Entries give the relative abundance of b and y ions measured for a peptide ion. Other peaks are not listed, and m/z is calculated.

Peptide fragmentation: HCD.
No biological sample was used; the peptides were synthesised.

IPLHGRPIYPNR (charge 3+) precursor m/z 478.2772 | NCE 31
1. mz:175.119 int:70 (y1)
2. mz:211.144 int:110 (b2)
3. mz:386.215 int:40 (y3)
4. mz:486.772 int:280 (y8++)
5. mz:549.278 int:30 (y4)
6. mz:555.302 int:999 (y9++)
7. mz:611.844 int:609 (y10++)
8. mz:660.370 int:719 (y11++)
9. mz:759.415 int:70 (y6)

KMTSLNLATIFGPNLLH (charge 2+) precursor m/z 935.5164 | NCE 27
1. mz:156.077 int:999 (y1)
2. mz:260.143 int:80 (b2)
3. mz:269.161 int:330 (y2)
4. mz:361.190 int:80 (b3)
5. mz:382.245 int:70 (y3)
6. mz:448.222 int:60 (b4)
7. mz:561.307 int:190 (b5)
8. mz:593.341 int:190 (y5)
9. mz:650.362 int:500 (y6)
10. mz:675.349 int:120 (b6)
11. mz:744.898 int:100 (b14++)
12. mz:788.433 int:280 (b7)
13. mz:797.430 int:619 (y7)
14. mz:801.440 int:320 (b15++)
15. mz:857.982 int:60 (b16++)
16. mz:859.471 int:280 (b8)
17. mz:871.469 int:30 (y16++)
18. mz:910.515 int:220 (y8)
19. mz:960.518 int:160 (b9)
20. mz:1011.562 int:440 (y9)
21. mz:1073.602 int:350 (b10)
22. mz:1082.599 int:460 (y10)
23. mz:1195.683 int:150 (y11)
24. mz:1220.671 int:250 (b11)
25. mz:1277.692 int:110 (b12)
26. mz:1309.726 int:210 (y12)
27. mz:1509.842 int:20 (y14)
28. mz:1601.872 int:30 (b15)

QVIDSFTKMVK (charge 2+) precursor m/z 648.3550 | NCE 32
1. mz:147.113 int:450 (y1)
2. mz:228.134 int:519 (b2)
3. mz:246.181 int:180 (y2)
4. mz:341.218 int:70 (b3)
5. mz:377.222 int:270 (y3)
6. mz:420.736 int:120 (y7++)
7. mz:456.245 int:20 (b4)
8. mz:478.250 int:200 (y8++)
9. mz:505.317 int:150 (y4)
10. mz:534.792 int:150 (y9++)
11. mz:543.277 int:20 (b5)
12. mz:575.302 int:30 (b10++)
13. mz:584.326 int:40 (y10++)
14. mz:606.364 int:260 (y5)
15. mz:753.433 int:200 (y6)
16. mz:791.393 int:40 (b7)
17. mz:840.465 int:480 (y7)
18. mz:919.488 int:20 (b8)
19. mz:955.492 int:809 (y8)
20. mz:1068.576 int:999 (y9)
21. mz:1149.597 int:30 (b10)
22. mz:1167.644 int:80 (y10)

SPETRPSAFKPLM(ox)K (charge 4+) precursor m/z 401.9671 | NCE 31
1. mz:147.113 int:270 (y1)
2. mz:185.092 int:230 (b2)
3. mz:252.646 int:549 (y4++)
4. mz:286.145 int:40 (b5++)
5. mz:294.148 int:340 (y2)
6. mz:314.135 int:20 (b3)
7. mz:316.694 int:40 (y5++)
8. mz:334.672 int:50 (b6++)
9. mz:390.228 int:30 (y6++)
10. mz:397.562 int:10 (y10+++)
11. mz:407.232 int:200 (y3)
12. mz:413.706 int:30 (b8++)
13. mz:431.245 int:240 (y11+++)
14. mz:469.262 int:60 (y8++)
15. mz:474.259 int:460 (y12+++)
16. mz:504.285 int:999 (y4)
17. mz:506.610 int:310 (y13+++)
18. mz:517.789 int:60 (y9++)
19. mz:571.283 int:90 (b5)
20. mz:595.839 int:10 (y10++)
21. mz:646.363 int:170 (y11++)
22. mz:668.336 int:30 (b6)
23. mz:710.884 int:140 (y12++)
24. mz:779.448 int:30 (y6)
25. mz:826.405 int:100 (b8)
26. mz:937.518 int:20 (y8)
27. mz:973.474 int:30 (b9)
28. mz:1034.570 int:10 (y9)

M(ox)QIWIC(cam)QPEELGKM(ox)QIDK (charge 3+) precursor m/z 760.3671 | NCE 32
1. mz:147.113 int:219 (y1)
2. mz:262.140 int:219 (y2)
3. mz:276.101 int:999 (b2)
4. mz:375.224 int:62 (y3)
5. mz:389.185 int:859 (b3)
6. mz:418.221 int:16 (y7++)
7. mz:474.763 int:31 (y8++)
8. mz:503.282 int:62 (y4)
9. mz:539.284 int:16 (y9++)
10. mz:575.265 int:187 (b4)
11. mz:650.318 int:109 (y5)
12. mz:652.332 int:297 (y11++)
13. mz:688.349 int:125 (b5)
14. mz:778.413 int:31 (y6)
15. mz:796.376 int:250 (y13++)
16. mz:835.434 int:219 (y7)
17. mz:848.379 int:47 (b6)
18. mz:852.918 int:172 (y14++)
19. mz:945.958 int:250 (y15++)
20. mz:948.518 int:140 (y8)
21. mz:976.438 int:31 (b7)
22. mz:1002.500 int:94 (y16++)
23. mz:1066.529 int:31 (y17++)
24. mz:1077.561 int:94 (y9)
25. mz:1206.604 int:47 (y10)
26. mz:1303.656 int:562 (y11)
27. mz:1591.745 int:78 (y13)

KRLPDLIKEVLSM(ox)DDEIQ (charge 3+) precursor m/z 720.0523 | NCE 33
1. mz:147.076 int:999 (y1)
2. mz:260.160 int:200 (y2)
3. mz:285.203 int:30 (b2)
4. mz:305.687 int:10 (b5++)
5. mz:362.229 int:20 (b6++)
6. mz:398.287 int:20 (b3)
7. mz:418.771 int:20 (b7++)
8. mz:482.819 int:20 (b8++)
9. mz:547.340 int:50 (b9++)
10. mz:596.874 int:110 (b10++)
11. mz:610.367 int:80 (b5)
12. mz:653.416 int:130 (b11++)
13. mz:696.932 int:50 (b12++)
14. mz:723.451 int:40 (b6)
15. mz:770.450 int:40 (b13++)
16. mz:827.963 int:50 (b14++)
17. mz:836.535 int:90 (b7)
18. mz:885.477 int:140 (b15++)
19. mz:949.998 int:280 (b16++)
20. mz:964.630 int:30 (b8)
21. mz:1006.540 int:80 (b17++)
22. mz:1093.673 int:20 (b9)
23. mz:1192.741 int:20 (b10)
24. mz:1305.825 int:20 (b11)

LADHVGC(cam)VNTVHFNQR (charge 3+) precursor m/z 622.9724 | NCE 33
1. mz:175.119 int:120 (y1)
2. mz:185.128 int:90 (b2)
3. mz:297.156 int:20 (b6++)
4. mz:300.155 int:40 (b3)
5. mz:303.178 int:40 (y2)
6. mz:351.178 int:509 (y5++)
7. mz:377.171 int:30 (b7++)
8. mz:400.712 int:50 (y6++)
9. mz:417.220 int:200 (y3)
10. mz:426.705 int:20 (b8++)
11. mz:437.214 int:240 (b4)
12. mz:451.236 int:40 (y7++)
13. mz:483.727 int:60 (b9++)
14. mz:534.251 int:100 (b10++)
15. mz:536.283 int:190 (b5)
16. mz:557.791 int:60 (y9++)
17. mz:564.289 int:559 (y4)
18. mz:593.304 int:40 (b6)
19. mz:637.807 int:50 (y10++)
20. mz:652.314 int:30 (b12++)
21. mz:666.317 int:470 (y11++)
22. mz:701.348 int:999 (y5)
23. mz:715.852 int:210 (y12++)
24. mz:753.335 int:120 (b7)
25. mz:784.381 int:60 (y13++)
26. mz:800.416 int:180 (y6)
27. mz:841.894 int:50 (y14++)
28. mz:852.403 int:90 (b8)
29. mz:877.413 int:20 (y15++)
30. mz:901.464 int:120 (y7)
31. mz:966.446 int:70 (b9)
32. mz:1015.507 int:110 (y8)
33. mz:1067.494 int:50 (b10)
34. mz:1114.575 int:30 (y9)
35. mz:1166.562 int:30 (b11)
36. mz:1331.627 int:40 (y11)

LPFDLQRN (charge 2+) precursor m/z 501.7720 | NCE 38
1. mz:211.144 int:240 (b2)
2. mz:417.220 int:110 (y3)
3. mz:445.230 int:160 (y7++)
4. mz:530.305 int:579 (y4)
5. mz:645.331 int:819 (y5)
6. mz:792.400 int:999 (y6)
7. mz:889.453 int:330 (y7)

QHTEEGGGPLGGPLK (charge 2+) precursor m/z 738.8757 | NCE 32
1. mz:147.113 int:214 (y1)
2. mz:260.197 int:41 (y2)
3. mz:266.125 int:459 (b2)
4. mz:357.250 int:285 (y3)
5. mz:367.172 int:82 (b3)
6. mz:414.271 int:285 (y4)
7. mz:471.293 int:500 (y5)
8. mz:584.377 int:31 (y6)
9. mz:625.258 int:41 (b5)
10. mz:674.846 int:306 (y14++)
11. mz:681.429 int:184 (y7)
12. mz:682.279 int:10 (b6)
13. mz:738.451 int:214 (y8)
14. mz:795.472 int:214 (y9)
15. mz:796.322 int:20 (b8)
16. mz:852.494 int:775 (y10)
17. mz:981.536 int:500 (y11)
18. mz:1006.459 int:20 (b10)
19. mz:1063.480 int:20 (b11)
20. mz:1110.579 int:418 (y12)
21. mz:1120.502 int:51 (b12)
22. mz:1211.627 int:999 (y13)
23. mz:1330.639 int:20 (b14)

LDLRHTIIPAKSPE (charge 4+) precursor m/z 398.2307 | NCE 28
1. mz:148.060 int:90 (y1)
2. mz:229.118 int:40 (b2)
3. mz:245.113 int:310 (y2)
4. mz:314.669 int:400 (y6++)
5. mz:318.185 int:90 (b5++)
6. mz:332.145 int:180 (y3)
7. mz:368.709 int:999 (b6++)
8. mz:425.251 int:829 (b7++)
9. mz:449.270 int:50 (b12+++)
10. mz:460.240 int:180 (y4)
11. mz:481.621 int:40 (b13+++)
12. mz:481.793 int:410 (b8++)
13. mz:498.303 int:30 (b4)
14. mz:530.319 int:10 (b9++)
15. mz:531.277 int:160 (y5)
16. mz:565.838 int:20 (b10++)
17. mz:628.330 int:270 (y6)
18. mz:635.362 int:100 (b5)
19. mz:673.401 int:10 (b12++)
20. mz:736.410 int:210 (b6)
21. mz:849.494 int:150 (b7)
22. mz:962.578 int:40 (b8)